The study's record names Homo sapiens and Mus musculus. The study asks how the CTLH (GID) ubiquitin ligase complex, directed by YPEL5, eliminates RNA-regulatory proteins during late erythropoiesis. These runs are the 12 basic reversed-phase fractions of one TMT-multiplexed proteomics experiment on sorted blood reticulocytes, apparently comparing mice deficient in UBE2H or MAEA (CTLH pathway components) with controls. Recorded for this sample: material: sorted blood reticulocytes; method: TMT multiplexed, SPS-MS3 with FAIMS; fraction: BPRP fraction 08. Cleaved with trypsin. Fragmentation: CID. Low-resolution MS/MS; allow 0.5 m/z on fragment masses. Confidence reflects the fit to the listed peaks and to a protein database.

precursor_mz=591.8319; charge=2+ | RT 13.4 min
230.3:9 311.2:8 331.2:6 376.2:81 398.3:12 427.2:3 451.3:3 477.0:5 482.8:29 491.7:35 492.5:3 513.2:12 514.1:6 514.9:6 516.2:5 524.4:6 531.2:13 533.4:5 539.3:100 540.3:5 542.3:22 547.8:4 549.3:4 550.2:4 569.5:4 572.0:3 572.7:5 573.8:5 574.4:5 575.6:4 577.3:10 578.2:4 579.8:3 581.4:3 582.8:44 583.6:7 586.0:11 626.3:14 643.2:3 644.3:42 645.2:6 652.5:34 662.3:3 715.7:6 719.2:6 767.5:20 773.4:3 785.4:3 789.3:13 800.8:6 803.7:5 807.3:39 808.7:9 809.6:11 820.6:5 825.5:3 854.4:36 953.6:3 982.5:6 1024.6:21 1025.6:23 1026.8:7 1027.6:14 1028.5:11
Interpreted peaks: 376.2 (y1 +K[TMT6plex]) | 539.3 (y2 +Y) | 652.5 (y3 +L) | 767.5 (y4 +D) | 854.4 (y5 +S) | 982.5 (y6 +Q) | 491.7 (y6^2) | 542.3 (y7^2 +T) | 531.2 (b5) | 644.3 (b6 +L) | 807.3 (b7 +Y) | 482.8 (y6-18^2) | 311.2 (b3-18) | 398.3 (b4-18) | 513.2 (b5-18) | 626.3 (b6-18) | 789.3 (b7-18) | 582.8 (precursor-18^2) | 540.3 (y2 iso1) | 645.2 (b6 iso1)
ID: VTQSDLYK[TMT6plex] - almost certain, 99%
Modified residues: a TMT 6/10/11-plex tag on K8
Elemental formula: C50[13C]4H88N11[15N]O17
Theoretical neutral mass: 1181.6495 Da
Intensity explained: 68%
Bond coverage: 7 of 7
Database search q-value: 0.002
Measured neutral mass: 1181.649 Da